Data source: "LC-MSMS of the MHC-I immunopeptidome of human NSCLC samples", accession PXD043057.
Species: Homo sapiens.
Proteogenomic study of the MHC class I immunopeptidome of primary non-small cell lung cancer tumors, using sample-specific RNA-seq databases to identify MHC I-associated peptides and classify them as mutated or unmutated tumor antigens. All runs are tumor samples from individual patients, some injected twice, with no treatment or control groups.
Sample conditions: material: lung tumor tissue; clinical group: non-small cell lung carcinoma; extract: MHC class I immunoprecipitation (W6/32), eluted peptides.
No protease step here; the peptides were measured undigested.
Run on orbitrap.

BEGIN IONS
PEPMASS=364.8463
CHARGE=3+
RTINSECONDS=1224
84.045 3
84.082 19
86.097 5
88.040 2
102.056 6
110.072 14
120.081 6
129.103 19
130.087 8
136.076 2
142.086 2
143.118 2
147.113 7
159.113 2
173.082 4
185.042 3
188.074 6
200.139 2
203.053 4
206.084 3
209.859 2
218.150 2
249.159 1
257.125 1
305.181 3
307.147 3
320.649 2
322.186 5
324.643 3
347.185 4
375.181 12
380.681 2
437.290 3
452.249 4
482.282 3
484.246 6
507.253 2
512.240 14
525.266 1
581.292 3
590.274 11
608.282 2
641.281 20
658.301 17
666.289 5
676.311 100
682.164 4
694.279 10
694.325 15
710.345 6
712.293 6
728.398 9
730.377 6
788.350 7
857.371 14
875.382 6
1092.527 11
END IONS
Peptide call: RSMHEFSAK
Certainty: confident
Mods: none
Molecular formula: C46H73N15O14S
Precursor mass error: -1.0 ppm
Share of listed intensity explained: 43%
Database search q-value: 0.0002
Protein: Phospholipid hydroperoxide glutathione peroxidase GPX4 (GPX4, P36969)
Species: Homo sapiens
Measured neutral mass: 1091.517 Da
Peaks accounted for: 84.045 (imm. E-H2O) | 84.082 (imm. K-NH3) | 102.056 (imm. E) | 110.072 (imm. H) | 120.081 (imm. F) | 129.103 (y1-H2O) | 130.087 (y1-NH3) | 147.113 (y1) | 200.139 (y2-H2O) | 218.150 (y2) | 305.181 (y3) | 347.185 (a3) | 375.181 (b3) | 452.249 (y4) | 484.246 (a4) | 512.240 (b4) | 581.292 (y5) | 641.281 (b5) | 788.350 (b6) | 857.371 (b7-H2O) | 875.382 (b7) | 1092.527 (parent)